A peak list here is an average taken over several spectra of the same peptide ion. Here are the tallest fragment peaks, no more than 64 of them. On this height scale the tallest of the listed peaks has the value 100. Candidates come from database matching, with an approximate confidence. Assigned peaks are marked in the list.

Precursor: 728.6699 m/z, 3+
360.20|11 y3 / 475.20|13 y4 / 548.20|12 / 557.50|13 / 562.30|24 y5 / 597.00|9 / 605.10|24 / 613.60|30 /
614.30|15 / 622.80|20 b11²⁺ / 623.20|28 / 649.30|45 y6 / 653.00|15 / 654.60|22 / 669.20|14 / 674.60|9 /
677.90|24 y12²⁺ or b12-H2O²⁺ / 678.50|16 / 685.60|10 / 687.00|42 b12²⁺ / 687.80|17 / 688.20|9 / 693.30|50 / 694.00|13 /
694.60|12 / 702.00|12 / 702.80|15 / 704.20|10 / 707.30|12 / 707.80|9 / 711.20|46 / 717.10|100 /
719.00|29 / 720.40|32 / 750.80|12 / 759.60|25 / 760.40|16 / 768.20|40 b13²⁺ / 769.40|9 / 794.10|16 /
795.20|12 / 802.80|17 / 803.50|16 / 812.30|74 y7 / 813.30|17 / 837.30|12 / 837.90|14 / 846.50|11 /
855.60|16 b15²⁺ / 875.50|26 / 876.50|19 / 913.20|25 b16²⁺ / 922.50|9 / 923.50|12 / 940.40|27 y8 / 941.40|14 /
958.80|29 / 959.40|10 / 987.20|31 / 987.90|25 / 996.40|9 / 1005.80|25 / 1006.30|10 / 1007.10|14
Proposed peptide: QQSHYDALSTLQYSSDGQR (prob. 99%)
Monoisotopic mass: 2182.9879 Da; Intensity explained: 27%; Backbone bonds with an ion: 6 of 18; Protein match: Periodic tryptophan protein 2 homolog (SPBC713.04c, Q9C1X1); Residues: 335-353; Protein's organism: Schizosaccharomyces pombe; Stretches of unproven order: Q1-L11, G17-R19

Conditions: The sample derives from Schizosaccharomyces pombe. Frag. method: CID. Fragments were measured at unit resolution, so match them within 0.5 m/z.